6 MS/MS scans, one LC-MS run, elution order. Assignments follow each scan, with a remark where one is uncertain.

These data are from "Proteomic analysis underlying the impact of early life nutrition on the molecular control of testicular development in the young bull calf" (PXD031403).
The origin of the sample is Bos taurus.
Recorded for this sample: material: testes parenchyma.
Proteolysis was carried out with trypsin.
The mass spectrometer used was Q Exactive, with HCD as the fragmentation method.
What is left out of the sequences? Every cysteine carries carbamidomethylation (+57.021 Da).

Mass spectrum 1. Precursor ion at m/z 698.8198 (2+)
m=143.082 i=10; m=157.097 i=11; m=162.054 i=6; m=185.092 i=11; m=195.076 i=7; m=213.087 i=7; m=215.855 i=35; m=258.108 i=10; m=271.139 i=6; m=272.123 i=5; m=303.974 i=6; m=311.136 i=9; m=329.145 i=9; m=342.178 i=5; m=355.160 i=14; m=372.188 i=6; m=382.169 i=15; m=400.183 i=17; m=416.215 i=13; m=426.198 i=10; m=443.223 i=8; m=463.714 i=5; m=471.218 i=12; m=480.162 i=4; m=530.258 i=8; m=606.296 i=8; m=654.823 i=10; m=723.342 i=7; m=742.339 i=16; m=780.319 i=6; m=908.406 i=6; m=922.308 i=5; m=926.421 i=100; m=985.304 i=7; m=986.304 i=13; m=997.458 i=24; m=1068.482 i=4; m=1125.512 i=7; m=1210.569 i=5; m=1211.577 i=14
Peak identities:
m/z 416.215: y(4)
m/z 530.258: y(5) +N
m/z 742.339: y(7) +PD
m/z 926.421: y(9) +PS
m/z 463.714: y(9)++
m/z 997.458: y(10) +A
m/z 1068.482: y(11) +A
m/z 1125.512: y(12) +G
m/z 143.082: b(2) +AA
m/z 272.123: b(3) +E
m/z 329.145: b(4) +G
m/z 400.183: b(5) +A
m/z 471.218: b(6) +A
m/z 908.406: y(9)-H2O
m/z 311.136: b(4)-H2O
m/z 382.169: b(5)-H2O
m/z 372.188: a(5)
m/z 443.223: a(6)
m/z 157.097: internal-PS-CO
m/z 185.092: internal-PS
m/z 213.087: internal-PD
m/z 258.108: internal-AEG
Candidate: AAEGAAPSPDNPGDK
Confidence in the match: near certain
Formula: C57H89N17O24 | Backbone bonds with an ion: 8 of 14

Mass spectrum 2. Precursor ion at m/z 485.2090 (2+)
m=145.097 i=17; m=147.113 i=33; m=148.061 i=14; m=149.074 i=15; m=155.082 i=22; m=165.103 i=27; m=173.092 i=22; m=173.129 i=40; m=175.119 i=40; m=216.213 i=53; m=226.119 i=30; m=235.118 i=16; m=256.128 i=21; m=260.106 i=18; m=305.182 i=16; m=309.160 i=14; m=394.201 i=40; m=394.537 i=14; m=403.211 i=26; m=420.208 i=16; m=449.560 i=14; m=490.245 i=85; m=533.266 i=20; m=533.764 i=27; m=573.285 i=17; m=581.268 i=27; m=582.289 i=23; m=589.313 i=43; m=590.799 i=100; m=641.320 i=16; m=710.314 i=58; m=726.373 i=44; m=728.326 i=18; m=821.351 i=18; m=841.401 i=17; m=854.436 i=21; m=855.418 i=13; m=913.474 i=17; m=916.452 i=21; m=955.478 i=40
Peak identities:
m/z 175.119: y(1) +R
m/z 581.268: y(5)
m/z 710.314: y(6) +E
m/z 260.106: b(2) +MQ
m/z 821.351: y(7)-NH3
Candidate: MQEGSFDR
Confidence in the match: very likely
Formula: C39H60N12O15S | Backbone bonds with an ion: 3 of 7

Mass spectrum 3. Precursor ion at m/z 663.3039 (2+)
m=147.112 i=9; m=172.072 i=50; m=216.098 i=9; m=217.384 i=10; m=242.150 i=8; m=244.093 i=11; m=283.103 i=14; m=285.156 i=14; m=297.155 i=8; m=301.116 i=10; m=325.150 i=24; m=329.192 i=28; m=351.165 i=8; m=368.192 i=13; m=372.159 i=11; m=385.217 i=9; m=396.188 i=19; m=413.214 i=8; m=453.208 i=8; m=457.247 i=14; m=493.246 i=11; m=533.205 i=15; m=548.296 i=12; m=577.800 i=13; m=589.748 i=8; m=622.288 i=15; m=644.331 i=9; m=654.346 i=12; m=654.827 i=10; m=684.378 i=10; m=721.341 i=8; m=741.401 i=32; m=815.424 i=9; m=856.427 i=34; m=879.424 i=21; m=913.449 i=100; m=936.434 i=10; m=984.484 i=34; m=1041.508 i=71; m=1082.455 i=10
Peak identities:
m/z 147.112: y(1) +K
m/z 936.434: y(8)
m/z 372.159: b(3)-H2O
Candidate: ELM[Oxidation]CQIETSAK
Confidence in the match: toss-up

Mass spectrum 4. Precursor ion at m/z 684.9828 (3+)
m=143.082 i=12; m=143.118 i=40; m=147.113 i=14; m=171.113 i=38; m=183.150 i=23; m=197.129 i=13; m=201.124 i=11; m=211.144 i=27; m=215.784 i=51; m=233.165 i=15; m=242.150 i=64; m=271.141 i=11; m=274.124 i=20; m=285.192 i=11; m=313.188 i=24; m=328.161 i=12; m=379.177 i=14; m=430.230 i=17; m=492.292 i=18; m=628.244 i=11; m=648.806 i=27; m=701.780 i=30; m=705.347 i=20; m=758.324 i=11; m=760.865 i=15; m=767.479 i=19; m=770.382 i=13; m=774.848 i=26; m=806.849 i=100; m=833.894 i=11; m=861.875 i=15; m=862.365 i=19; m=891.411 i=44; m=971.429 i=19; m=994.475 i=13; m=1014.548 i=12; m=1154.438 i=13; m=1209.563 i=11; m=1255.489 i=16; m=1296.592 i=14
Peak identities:
m/z 379.177: y(3) +GRM[Oxidation]
m/z 1154.438: y(9)
m/z 1255.489: y(10) +T
m/z 628.244: y(10)++
m/z 701.780: y(11)++ +F
m/z 758.324: y(12)++ +L
m/z 806.849: y(13)++ +P
m/z 171.113: b(2) +GI
m/z 242.150: b(3) +A
m/z 313.188: b(4) +A
m/z 774.848: y(13)-CH4SO++
m/z 861.875: y(14)-H2O++
m/z 862.365: y(14)-NH3++
m/z 143.118: a(2)
m/z 285.192: a(4)
m/z 143.082: internal-AA
m/z 183.150: internal-PL-CO
m/z 211.144: internal-PL
m/z 271.141: internal-AAQ
Candidate: GIAAQPLFTGYCEHEGRM[Oxidation]
Confidence in the match: near certain
Formula: C88H133N25O28S2 | Backbone bonds with an ion: 9 of 17
Likely also present: LCDEQLSSQSHYDFGLR, charge 3, m/z 685.65; its peaks: b(2) 274.124, y(4) 492.292, y(6) 770.382, y(8) 994.475, y(10) 1209.563, y(11) 1296.592

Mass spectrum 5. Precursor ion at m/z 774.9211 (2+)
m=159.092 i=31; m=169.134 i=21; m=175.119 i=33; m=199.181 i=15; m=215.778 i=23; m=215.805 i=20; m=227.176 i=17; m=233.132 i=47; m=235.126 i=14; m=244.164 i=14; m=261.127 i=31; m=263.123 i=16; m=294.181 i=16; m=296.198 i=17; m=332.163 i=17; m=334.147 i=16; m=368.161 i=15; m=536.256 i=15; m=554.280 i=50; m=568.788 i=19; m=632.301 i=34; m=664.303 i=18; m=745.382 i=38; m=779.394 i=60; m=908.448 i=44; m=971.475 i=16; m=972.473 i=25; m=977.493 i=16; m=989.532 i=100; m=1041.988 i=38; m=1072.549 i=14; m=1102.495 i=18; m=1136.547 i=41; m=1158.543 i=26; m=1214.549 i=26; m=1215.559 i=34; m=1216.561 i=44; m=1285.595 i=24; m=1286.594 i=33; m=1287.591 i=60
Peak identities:
m/z 779.394: y(7)
m/z 989.532: y(9) +PI
m/z 568.788: y(10)++ +M[Oxidation]
m/z 227.176: b(2) +LL
m/z 296.198: b(3)-H2O
m/z 199.181: a(2)
Candidate: LLSVM[Oxidation]PIPEGYSVK
Confidence in the match: very likely
Formula: C71H117N15O21S | Backbone bonds with an ion: 4 of 13

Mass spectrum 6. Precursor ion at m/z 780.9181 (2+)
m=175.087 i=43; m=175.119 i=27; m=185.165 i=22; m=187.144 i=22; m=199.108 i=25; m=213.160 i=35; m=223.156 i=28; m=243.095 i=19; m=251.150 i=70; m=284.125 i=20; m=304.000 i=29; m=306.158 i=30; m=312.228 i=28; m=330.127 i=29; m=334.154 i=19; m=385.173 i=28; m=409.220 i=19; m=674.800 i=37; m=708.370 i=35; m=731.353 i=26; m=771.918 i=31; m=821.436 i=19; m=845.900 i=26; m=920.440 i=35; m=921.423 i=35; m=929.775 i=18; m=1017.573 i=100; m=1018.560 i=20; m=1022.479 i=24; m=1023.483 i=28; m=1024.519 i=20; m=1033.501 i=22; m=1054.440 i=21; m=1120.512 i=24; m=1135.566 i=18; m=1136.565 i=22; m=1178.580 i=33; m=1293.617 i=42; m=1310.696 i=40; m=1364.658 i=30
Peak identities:
m/z 1310.696: y(12)
m/z 251.150: b(2) +HL
m/z 223.156: a(2)
m/z 771.918: prec-H2O++
Candidate: HLTVEELFGTSLSK
Confidence in the match: toss-up